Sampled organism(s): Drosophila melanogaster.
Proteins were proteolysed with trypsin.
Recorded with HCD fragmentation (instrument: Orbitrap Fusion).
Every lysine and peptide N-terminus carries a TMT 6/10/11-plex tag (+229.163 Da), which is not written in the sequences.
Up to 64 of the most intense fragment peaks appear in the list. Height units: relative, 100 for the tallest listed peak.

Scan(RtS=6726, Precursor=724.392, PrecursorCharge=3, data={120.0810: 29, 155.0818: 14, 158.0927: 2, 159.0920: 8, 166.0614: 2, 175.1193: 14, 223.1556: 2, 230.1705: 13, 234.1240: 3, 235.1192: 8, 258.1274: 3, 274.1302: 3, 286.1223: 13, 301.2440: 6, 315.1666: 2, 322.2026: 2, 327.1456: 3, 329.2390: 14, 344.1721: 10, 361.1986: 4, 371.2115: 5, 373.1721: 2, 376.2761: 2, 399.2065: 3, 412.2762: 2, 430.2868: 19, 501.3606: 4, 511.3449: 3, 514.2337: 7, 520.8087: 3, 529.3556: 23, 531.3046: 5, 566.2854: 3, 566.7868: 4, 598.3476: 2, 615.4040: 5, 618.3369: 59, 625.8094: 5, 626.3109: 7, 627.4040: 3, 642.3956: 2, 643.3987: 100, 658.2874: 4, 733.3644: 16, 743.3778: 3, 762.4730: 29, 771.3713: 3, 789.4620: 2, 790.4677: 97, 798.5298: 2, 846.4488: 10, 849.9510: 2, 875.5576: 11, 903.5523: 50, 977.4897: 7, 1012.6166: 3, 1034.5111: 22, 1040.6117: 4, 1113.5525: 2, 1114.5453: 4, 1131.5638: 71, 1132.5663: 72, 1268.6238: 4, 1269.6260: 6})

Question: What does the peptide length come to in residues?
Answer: Length: 17 residues.

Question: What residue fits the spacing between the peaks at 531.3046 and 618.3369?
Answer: They sit 87.0323 apart, and that matches serine (S) (residue mass 87.0320).

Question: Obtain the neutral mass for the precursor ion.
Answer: Applying (m/z − 1.00728) × 3 yields 2170.154 Da.

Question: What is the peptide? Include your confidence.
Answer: VTVNFLHPGMIDSGIWR
Confidence in the match: 99%

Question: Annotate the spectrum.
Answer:
Imm-F: 120.0810
internal PG: 155.0818
y1-NH3: 158.0927
Imm-W: 159.0920
y1: 175.1193
tag ion: 230.1705
internal HP: 235.1192
internal PGM: 286.1223
a1: 301.2440
internal TVN: 315.1666
b1: 329.2390
y2-NH3: 344.1721
y2: 361.1986
internal IDSG: 373.1721
internal PGMI: 399.2065
b2-H2O: 412.2762
b2: 430.2868
a3: 501.3606
b3-H2O: 511.3449
internal PGMID: 514.2337
b7^2: 520.8087
b3: 529.3556
y4: 531.3046
y10^2: 566.2854
y10^2+i: 566.7868
a4: 615.4040
y5: 618.3369
y11-H2O^2: 625.8094
y11-H2O^2+i: 626.3109
b4: 643.3987
y6: 733.3644
a5: 762.4730
b5: 790.4677
y7: 846.4488
a6: 875.5576
b6: 903.5523
y8: 977.4897
a7: 1012.6166
y9: 1034.5111
b7: 1040.6117
y10-H2O: 1113.5525
y10-NH3: 1114.5453
y10: 1131.5638
y10+i: 1132.5663
y11: 1268.6238
y11+i: 1269.6260

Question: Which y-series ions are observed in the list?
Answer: y1, y2, y4, y5, y6, y7, y8, y9, y10 and y11.

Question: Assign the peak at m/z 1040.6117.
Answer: m/z 1040.6117 is identified as b7, representing the first 7 residues (VTVNFLH), charge 1+.

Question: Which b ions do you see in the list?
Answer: b1, b2, b3, b4, b5, b6 and b7.

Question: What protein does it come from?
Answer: LD11952p (CG7675-RB, D0IQ98), residues 271 to 287 (shared; other genes: 1).